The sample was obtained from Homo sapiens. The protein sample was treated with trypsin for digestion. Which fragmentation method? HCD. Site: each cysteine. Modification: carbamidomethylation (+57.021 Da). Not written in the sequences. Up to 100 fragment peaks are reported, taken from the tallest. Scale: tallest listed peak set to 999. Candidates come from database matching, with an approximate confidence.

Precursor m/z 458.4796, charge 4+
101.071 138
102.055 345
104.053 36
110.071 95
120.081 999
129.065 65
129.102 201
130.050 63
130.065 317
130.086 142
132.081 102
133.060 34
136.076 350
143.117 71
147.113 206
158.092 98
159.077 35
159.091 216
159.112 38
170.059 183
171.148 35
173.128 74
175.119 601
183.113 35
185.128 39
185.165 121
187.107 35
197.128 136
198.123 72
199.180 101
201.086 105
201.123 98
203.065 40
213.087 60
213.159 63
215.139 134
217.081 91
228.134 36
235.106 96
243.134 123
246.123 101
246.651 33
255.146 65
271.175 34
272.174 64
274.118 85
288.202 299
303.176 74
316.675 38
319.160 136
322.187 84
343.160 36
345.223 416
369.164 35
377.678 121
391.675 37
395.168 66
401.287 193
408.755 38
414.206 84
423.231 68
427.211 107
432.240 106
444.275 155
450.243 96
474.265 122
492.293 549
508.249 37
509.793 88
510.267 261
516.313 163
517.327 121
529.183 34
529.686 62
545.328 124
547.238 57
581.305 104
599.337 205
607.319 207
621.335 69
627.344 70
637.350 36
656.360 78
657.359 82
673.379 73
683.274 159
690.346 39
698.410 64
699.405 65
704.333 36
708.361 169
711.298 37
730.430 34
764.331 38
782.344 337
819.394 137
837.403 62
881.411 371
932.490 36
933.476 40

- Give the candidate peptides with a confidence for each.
  ASQHGSDVVIETDFGLR
Confidence in the match: secure, 99%
Could also be: none close

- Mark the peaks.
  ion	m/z
y1	175.12
y2	288.20
y3	345.22
y4	492.29
y4++	246.65
y5	607.32
y6	708.36
y7	837.40
b2	159.08
b7	683.27
b8	782.34
b8++	391.68
b9	881.41
y1-NH3	158.09
y2-NH3	271.18
y7-H2O	819.39
y8-H2O	932.49
y8-NH3	933.48
b8-H2O	764.33
imm Q	101.07
imm E	102.06
imm H	110.07
imm F	120.08
Probably co-isolated: KLEEVVQILGDK, 3+, precursor 457.60. Ions: y1 147.11, y3 319.16, y5 545.33, b5 599.34, b6 698.41